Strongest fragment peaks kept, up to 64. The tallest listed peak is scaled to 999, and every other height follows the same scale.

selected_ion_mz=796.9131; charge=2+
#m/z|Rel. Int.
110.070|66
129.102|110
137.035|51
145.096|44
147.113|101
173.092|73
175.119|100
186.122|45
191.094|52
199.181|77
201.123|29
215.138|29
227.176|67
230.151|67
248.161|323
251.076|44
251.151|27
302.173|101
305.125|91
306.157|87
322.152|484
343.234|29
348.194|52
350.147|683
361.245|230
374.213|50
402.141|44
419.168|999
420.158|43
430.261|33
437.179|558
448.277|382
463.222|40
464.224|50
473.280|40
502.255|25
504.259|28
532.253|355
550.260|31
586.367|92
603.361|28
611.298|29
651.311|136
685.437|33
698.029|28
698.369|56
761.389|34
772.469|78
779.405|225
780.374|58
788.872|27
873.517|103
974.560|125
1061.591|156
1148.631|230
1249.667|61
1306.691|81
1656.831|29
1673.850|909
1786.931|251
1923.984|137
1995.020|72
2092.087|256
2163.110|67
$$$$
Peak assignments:
ion	m/z
a2	145.096
b2	173.092
y1	175.119
y4	374.213
y5	473.280
y6	586.367
y7	685.437
y8	772.469
y9	873.517
y10	974.560
y11	1061.591
y12	1148.631
y13	1249.667
y14	1306.691
Assignment: TANGTSSTTSVIVAGAR (confidence 90%)
Molecular formula: C64H113N21O26
Precursor error: -3.1 ppm
Share of listed intensity explained: 14%
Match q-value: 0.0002
Source protein: Probable acetyl-CoA acetyltransferase (SRIMR7_12435, A0ABY3Z019)
Residues: 2-18
Protein's organism: Streptomyces rimosus
Precursor neutral mass: 1591.812 Da

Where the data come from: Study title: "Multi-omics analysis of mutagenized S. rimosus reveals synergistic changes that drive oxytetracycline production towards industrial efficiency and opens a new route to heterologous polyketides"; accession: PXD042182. Organism: Streptomyces rimosus subsp. rimosus. Experimental condition: material: cells. Digestion was done with trypsin. For these measurements the instrument was Q Exactive HF. Multiply charged fragments may be listed at their singly charged m/z, since the data were charge-deconvoluted.